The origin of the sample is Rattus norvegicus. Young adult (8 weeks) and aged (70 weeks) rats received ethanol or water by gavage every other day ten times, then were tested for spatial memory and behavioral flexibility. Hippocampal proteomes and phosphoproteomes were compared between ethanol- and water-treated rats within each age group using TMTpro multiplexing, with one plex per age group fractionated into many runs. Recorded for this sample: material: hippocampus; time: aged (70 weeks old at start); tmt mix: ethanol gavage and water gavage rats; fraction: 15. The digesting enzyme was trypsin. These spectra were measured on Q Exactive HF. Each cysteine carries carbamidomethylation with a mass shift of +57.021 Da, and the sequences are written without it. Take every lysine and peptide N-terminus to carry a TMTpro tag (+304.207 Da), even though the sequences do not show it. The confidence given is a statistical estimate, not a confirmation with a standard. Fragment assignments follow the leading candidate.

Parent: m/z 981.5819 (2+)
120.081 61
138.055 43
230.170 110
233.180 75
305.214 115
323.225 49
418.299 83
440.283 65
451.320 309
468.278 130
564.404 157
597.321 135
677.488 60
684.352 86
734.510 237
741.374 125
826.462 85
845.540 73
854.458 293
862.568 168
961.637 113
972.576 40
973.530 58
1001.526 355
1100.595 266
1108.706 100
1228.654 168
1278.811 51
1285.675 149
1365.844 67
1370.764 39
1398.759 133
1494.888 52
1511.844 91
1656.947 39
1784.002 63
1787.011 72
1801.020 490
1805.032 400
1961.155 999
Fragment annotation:
451.32 → y1
564.40 → y2
677.49 → y3
734.51 → y4
862.57 → y5
961.64 → y6
1108.71 → y7
1278.81 → y9
1365.84 → y10
1494.89 → y11
468.28 → b1
597.32 → b2
684.35 → b3
741.37 → b4
854.46 → b5
1001.53 → b6
1100.60 → b7
1228.65 → b8
1285.68 → b9
1398.76 → b10
1511.84 → b11
845.54 → y5-NH3
440.28 → a1
826.46 → a5
973.53 → a6
1370.76 → a10
972.58 → p-H2O++
120.08 → immonium F
305.21 → tag ion
Rank 1: YESGLFVQGLLK (high, 99%)
Molecular formula: C80[13C]14H150N16[15N]4O24; Intensity explained: 61%; Precursor neutral mass: 1961.149 Da; Residues the ladder does not order: none